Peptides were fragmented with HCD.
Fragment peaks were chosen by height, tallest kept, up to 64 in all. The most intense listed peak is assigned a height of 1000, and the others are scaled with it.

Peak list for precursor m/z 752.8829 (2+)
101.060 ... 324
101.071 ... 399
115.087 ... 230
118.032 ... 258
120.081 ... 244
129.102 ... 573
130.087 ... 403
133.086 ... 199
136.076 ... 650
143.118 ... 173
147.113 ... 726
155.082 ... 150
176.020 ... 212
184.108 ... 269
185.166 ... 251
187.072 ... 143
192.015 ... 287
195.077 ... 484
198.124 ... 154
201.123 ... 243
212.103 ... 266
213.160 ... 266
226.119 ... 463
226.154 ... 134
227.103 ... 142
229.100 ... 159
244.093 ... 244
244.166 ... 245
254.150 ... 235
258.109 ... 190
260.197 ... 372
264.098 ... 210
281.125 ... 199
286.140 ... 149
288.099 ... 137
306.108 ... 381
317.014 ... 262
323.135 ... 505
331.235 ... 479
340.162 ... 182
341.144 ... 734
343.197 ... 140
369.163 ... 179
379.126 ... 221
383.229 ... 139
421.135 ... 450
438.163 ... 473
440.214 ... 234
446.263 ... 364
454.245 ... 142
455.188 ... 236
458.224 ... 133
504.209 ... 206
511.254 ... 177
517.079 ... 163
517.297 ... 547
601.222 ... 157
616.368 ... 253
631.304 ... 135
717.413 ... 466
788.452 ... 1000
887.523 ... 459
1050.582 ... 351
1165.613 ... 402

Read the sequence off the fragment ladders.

The precursor sits at m/z 752.8829 with charge 2+, so the neutral mass is 1503.751 Da.

y ions in order from the C-terminus, measured from water plus a proton (19.018):
y1 147.113: +128.095 = K
y2 260.197: +113.084 = L/I
y3 331.235: +71.038 = A
y4 446.263: +115.028 = D
y5 517.297: +71.034 = A
y6 616.368: +99.071 = V
y7 717.413: +101.045 = T
y8 788.452: +71.039 = A
y9 887.523: +99.071 = V
y10 1050.582: +163.059 = Y
y11 1165.613: +115.031 = D
Going from the last y ion to the whole peptide (MH+): 339.15 = a gap, left open

Series: b; read from: N-terminus; start: a proton (1.007):
b2 212.103: +211.096 = tentatively N + P, order unknown
b3 340.162: +128.059 = Q
b4 455.188: +115.026 = D

Result: <gap 211.096>QDYVATVADALK, incomplete where a mass is shown. L is written for L/I.

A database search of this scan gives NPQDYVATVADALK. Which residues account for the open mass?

NP accounts for the 211.096 gap (calc. 211.096).
Its calculated mass is 1503.757 Da, and the precursor gives 1503.751.

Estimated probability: 99%
Identified fragments: {"Imm-Q": 101.071, "y1-H2O": 129.102, "y1-NH3": 130.087, "Imm-Y": 136.076, "y1": 147.113, "a2": 184.108, "internal-AD": 187.072, "b2-NH3": 195.077, "internal-PQ-CO": 198.124, "internal-TV": 201.123, "b2": 212.103, "internal-PQ": 226.119, "internal-QD": 244.093, "internal-ADA": 258.109, "y2": 260.197, "internal-VAD": 286.140, "b3-NH3": 323.135, "y3": 331.235, "b3": 340.162, "internal-PQD": 341.144, "internal-ATVA": 343.197, "b4-NH3": 438.163, "y4": 446.263, "b4": 455.188, "internal-PQDY": 504.209, "y5": 517.297, "b5-NH3": 601.222, "y6": 616.368, "y7": 717.413, "y8": 788.452, "y9": 887.523, "y10": 1050.582, "y11": 1165.613}